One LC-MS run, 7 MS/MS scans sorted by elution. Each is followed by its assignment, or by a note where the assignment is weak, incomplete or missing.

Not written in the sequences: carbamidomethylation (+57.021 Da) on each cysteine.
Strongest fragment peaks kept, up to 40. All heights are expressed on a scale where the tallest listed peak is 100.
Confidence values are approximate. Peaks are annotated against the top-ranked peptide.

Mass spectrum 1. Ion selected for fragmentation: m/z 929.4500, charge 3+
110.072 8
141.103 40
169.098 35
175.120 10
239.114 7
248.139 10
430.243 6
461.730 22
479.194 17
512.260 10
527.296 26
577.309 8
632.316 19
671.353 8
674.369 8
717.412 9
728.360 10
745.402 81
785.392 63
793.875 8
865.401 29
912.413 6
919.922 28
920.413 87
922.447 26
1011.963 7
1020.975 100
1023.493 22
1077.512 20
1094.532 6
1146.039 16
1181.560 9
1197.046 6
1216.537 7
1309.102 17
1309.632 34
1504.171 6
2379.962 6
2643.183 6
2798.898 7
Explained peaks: [(110.072, "immonium H"), (141.103, "a2"), (169.098, "b2"), (175.120, "y1"), (239.114, "internal-TH"), (248.139, "b3-H2O"), (430.243, "y4"), (461.730, "y10^2"), (512.260, "y11^2"), (527.296, "y5"), (577.309, "internal-PQTHL"), (632.316, "b6"), (671.353, "y7"), (728.360, "y8"), (745.402, "b7"), (785.392, "y9"), (793.875, "b18-H2O^2"), (919.922, "y22-H2O^2"), (920.413, "y22-NH3^2"), (922.447, "y10"), (1011.963, "y24-H2O^2"), (1020.975, "y24^2"), (1023.493, "y11"), (1077.512, "y25^2"), (1094.532, "y12"), (1146.039, "y26^2"), (1181.560, "y13"), (1309.102, "y29^2")]
Top candidate: APPQTHLPSGASSGTGSASATHGGGSPPGTR at M+1
P(correct): 90%
Chemical formula: C114H181N39O43 | Bonds covered: 14 of 30 | Protein match: Large proline-rich protein BAG6 (BAG6, P46379)

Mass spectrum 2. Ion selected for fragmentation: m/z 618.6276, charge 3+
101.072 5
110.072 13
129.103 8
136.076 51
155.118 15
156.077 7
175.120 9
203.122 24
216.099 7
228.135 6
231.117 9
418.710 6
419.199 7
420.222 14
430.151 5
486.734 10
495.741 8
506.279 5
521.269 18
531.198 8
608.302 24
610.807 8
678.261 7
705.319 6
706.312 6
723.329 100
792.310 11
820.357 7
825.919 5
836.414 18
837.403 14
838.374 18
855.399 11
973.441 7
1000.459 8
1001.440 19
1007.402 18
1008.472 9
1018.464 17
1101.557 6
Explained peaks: [(101.072, "a1"), (110.072, "immonium H"), (136.076, "immonium Y"), (175.120, "y1"), (216.099, "b2"), (418.710, "y8^2"), (419.199, "b9-H2O^2"), (420.222, "y4"), (521.269, "y5"), (608.302, "y6"), (705.319, "y7-H2O"), (723.329, "y7"), (836.414, "y8"), (838.374, "b9-NH3"), (855.399, "b9"), (1000.459, "b10-H2O"), (1001.440, "b10-NH3"), (1018.464, "b10")]
Top candidate: QSLTHGSSGYIN(deam)STGSTR
P(correct): 90%
Chemical formula: C75H120N24O31 | Bonds covered: 8 of 17 | Protein match: Collagen alpha-1(XVII) chain (COL17A1, Q9UMD9)

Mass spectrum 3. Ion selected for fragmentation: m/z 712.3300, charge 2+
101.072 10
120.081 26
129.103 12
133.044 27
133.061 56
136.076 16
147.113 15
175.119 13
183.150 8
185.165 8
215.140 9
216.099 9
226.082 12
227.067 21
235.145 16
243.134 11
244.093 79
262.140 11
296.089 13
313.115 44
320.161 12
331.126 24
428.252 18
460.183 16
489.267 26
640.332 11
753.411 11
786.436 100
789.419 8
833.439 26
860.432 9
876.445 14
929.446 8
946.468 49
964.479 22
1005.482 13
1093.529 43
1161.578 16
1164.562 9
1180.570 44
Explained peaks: [(101.072, "immonium Q"), (120.081, "immonium F"), (129.103, "y1-H2O"), (133.044, "immonium C(cam)"), (147.113, "y1"), (216.099, "a2"), (226.082, "b2-H2O"), (227.067, "b2-NH3"), (244.093, "b2"), (262.140, "y2"), (313.115, "b3-H2O"), (331.126, "b3"), (428.252, "internal-TVNL"), (460.183, "b4-H2O"), (489.267, "y4"), (640.332, "internal-PTVNLD"), (786.436, "y7"), (929.446, "y8-NH3"), (946.468, "y8"), (1093.529, "y9"), (1180.570, "y10")]
Top candidate: N(deam)QSFCPTVNLDK
P(correct): 80%
Other contenders: NQ(deam)SFCPTVNLDK [20%]
Protein match: Large ribosomal subunit protein uL15 (RPL27A, P46776)

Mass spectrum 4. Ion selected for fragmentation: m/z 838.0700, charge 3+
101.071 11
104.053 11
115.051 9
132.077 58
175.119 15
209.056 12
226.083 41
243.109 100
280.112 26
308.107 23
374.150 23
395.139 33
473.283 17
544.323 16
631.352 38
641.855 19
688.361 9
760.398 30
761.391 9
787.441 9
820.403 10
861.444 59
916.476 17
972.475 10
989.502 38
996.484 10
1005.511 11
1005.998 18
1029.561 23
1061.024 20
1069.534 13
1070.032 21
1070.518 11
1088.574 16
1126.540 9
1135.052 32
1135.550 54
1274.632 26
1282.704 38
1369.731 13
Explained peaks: [(101.071, "immonium Q"), (104.053, "immonium M"), (175.119, "y1"), (226.083, "b2-NH3"), (243.109, "b2"), (374.150, "b3"), (473.283, "y4"), (544.323, "y5"), (631.352, "y6"), (760.398, "y7"), (820.403, "y15^2"), (861.444, "y8"), (972.475, "y9-NH3"), (989.502, "y9"), (996.484, "y18-H2O^2"), (1005.511, "y18^2"), (1061.024, "y19-NH3^2"), (1069.534, "y19^2"), (1070.032, "y19^2 M+1"), (1088.574, "y10"), (1126.540, "y20-NH3^2"), (1135.052, "y20^2"), (1135.550, "y20^2 M+1"), (1274.632, "y12")]
Top candidate: NQMQEQLDHLGEVQTESAGIQR at M+1
P(correct): 90%
Chemical formula: C102H167N33O39S | Bonds covered: 13 of 21 | Protein match: Pleckstrin homology domain-containing family A member 5 (PLEKHA5, Q9HAU0)

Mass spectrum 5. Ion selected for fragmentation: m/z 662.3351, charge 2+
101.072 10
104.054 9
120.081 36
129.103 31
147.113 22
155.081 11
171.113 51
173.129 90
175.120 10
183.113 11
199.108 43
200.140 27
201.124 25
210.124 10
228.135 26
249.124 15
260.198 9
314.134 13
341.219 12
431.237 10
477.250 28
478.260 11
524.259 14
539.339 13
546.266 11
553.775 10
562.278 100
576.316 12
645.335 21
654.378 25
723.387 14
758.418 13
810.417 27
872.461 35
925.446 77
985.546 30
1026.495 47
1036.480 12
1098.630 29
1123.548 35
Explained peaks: [(120.081, "immonium F"), (129.103, "y1-H2O"), (147.113, "y1"), (171.113, "internal-PT-CO"), (173.129, "a2"), (183.113, "b2-H2O"), (199.108, "internal-PT"), (201.124, "b2"), (260.198, "y2"), (314.134, "internal-PTN(deam)"), (477.250, "y4"), (562.278, "y10^2"), (576.316, "y5"), (723.387, "y6"), (810.417, "y7"), (925.446, "y8"), (1026.495, "y9"), (1123.548, "y10")]
Top candidate: SLPTN(deam)SFVGCLK
P(correct): 99%
Chemical formula: C58H94N14O19S | Bonds covered: 9 of 11 | Protein match: Laminin subunit alpha-3 (LAMA3, Q16787)

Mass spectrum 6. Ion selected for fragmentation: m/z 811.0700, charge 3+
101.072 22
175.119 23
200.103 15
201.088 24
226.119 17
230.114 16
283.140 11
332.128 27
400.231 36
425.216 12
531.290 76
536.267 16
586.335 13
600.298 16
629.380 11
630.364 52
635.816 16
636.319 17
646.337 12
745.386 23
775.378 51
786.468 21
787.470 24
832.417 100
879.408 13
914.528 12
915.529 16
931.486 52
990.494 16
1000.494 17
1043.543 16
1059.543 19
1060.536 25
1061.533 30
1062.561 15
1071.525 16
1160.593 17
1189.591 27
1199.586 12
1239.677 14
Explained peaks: [(101.072, "immonium Q"), (175.119, "y1"), (200.103, "internal-QA"), (226.119, "internal-PQ"), (230.114, "internal-TQ"), (425.216, "internal-PQAQ"), (531.290, "y5"), (536.267, "b9^2"), (600.298, "b10^2"), (630.364, "y6"), (635.816, "b11^2"), (636.319, "b11^2 M+1"), (646.337, "b5"), (745.386, "y7"), (775.378, "b6"), (832.417, "y8"), (931.486, "y9"), (1000.494, "b8"), (1059.543, "y10"), (1071.525, "b9"), (1160.593, "y11"), (1199.586, "b10")]
Top candidate: FTFHLEPQAQATQVSDVPATSR at M+1
P(correct): 80%
Other contenders: FTFHLEPQAQATQ(deam)VSDVPATSR [10%]
Protein match: Coiled-coil domain-containing protein 22 (CCDC22, O60826)

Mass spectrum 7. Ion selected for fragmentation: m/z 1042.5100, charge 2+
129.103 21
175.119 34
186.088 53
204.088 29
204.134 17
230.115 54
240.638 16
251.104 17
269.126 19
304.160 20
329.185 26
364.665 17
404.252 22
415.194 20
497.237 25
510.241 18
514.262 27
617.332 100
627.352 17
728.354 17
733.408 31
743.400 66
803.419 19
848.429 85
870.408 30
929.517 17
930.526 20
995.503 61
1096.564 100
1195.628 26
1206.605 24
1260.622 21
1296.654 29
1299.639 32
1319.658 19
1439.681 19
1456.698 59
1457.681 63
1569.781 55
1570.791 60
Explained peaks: [(129.103, "y1-H2O"), (186.088, "b2"), (230.115, "internal-QT"), (269.126, "b3-H2O"), (404.252, "y4"), (415.194, "b4"), (497.237, "b5-NH3"), (514.262, "b5"), (627.352, "b6"), (733.408, "y7"), (848.429, "y8"), (870.408, "b8-H2O"), (995.503, "y9"), (1096.564, "y10"), (1195.628, "y11"), (1296.654, "y12"), (1439.681, "y13-NH3"), (1456.698, "y13"), (1569.781, "y14"), (1570.791, "y14 M+1")]
Top candidate: GQTQVLCTVTFDSLESGIK at M+1
P(correct): 90%
Chemical formula: C89H147N23O32S | Bonds covered: 11 of 18 | Protein match: Polyribonucleotide nucleotidyltransferase 1, mitochondrial (PNPT1, Q8TCS8)

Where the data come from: Organism of origin: Homo sapiens. Recorded for this sample: strain: HMEC; material: cell line. Cleavage enzyme: trypsin. These are HCD spectra.